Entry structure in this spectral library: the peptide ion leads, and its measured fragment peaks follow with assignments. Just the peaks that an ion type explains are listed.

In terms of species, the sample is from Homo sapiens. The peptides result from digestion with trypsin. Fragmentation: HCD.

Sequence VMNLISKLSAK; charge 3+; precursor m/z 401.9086
129.102;100 "y(1)-H2O"
200.139;85 "y(2)-H2O"
633.390;82 "y(6)"
104.053;73 "immonium M"
746.475;70 "y(7)"
203.120;65 "a(2)"
147.112;38 "y(1)"
359.174;31 "internal MNL"
487.300;26 "y(9)++"
305.180;25 "y(3)"
130.086;22 "y(1)-NH3"
859.563;20 "y(8)"
418.265;19 "y(4)"
201.123;16 "y(2)-NH3"
552.826;16 "y(10)++"
218.149;10 "y(2)"
341.216;10 "internal NLI"
Assignment confidence: 99%